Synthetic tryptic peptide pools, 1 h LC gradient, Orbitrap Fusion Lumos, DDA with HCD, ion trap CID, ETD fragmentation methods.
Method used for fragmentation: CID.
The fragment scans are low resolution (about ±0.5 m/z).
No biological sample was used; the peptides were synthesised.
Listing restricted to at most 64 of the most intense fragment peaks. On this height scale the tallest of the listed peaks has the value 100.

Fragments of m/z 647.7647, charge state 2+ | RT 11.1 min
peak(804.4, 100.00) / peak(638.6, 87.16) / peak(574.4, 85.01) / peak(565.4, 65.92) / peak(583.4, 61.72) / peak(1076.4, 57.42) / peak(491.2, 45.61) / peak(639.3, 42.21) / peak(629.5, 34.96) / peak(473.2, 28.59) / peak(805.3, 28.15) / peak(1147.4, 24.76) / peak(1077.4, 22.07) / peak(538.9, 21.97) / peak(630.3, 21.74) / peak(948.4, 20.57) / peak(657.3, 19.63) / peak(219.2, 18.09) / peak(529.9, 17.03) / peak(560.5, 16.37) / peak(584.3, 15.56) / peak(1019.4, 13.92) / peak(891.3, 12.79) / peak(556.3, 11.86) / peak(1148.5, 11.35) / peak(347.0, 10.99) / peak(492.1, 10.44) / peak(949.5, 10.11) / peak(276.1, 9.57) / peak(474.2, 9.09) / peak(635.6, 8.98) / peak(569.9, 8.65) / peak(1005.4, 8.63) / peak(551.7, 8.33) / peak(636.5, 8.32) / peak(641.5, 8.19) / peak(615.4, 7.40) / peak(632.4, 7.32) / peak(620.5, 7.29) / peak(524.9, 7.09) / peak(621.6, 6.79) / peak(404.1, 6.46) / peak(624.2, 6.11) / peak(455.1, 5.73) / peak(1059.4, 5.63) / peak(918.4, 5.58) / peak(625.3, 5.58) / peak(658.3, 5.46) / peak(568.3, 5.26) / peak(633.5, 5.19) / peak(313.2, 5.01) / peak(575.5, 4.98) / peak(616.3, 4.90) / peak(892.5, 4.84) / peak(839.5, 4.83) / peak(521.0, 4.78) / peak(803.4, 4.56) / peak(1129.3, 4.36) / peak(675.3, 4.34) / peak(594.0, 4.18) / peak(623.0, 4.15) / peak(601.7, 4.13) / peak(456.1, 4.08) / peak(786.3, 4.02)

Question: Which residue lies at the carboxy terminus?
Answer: Glutamate [E].

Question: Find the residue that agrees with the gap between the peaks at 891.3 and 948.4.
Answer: The residue matching the gap of 57.1 is glycine (G), residue mass 57.0.

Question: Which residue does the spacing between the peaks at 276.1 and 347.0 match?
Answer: Taking the difference yields 70.9, in agreement with alanine (A), residue mass 71.0.

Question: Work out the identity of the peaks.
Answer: y2 +AE (219.2) | y8 (804.4) | y9 +S (891.3) | y10 +G (948.4) | y11 +A (1019.4) | b2 +C[Carbamidomethyl]D (276.1) | b3 +A (347.0) | b4 +G (404.1) | b5 +S (491.2) | b7 +PS (675.3) | b8 +K (803.4) | b9 +D (918.4) | b10 +S (1005.4) | b11 +A (1076.4) | b11(2+) (538.9) | b12 +A (1147.4) | b12(2+) (574.4) | b5-18 (473.2) | b7-18 (657.3) | b11-17 (1059.4) | p-18(2+) (638.6) | b7-18 isotope (658.3) | y8 isotope (805.3) | y9 isotope (892.5) | y10 isotope (949.5) | b11 isotope (1077.4) | b12 isotope (1148.5)

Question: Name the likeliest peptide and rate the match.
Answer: C[Carbamidomethyl]DAGSPSKDSAAE
Chance of being right: 99%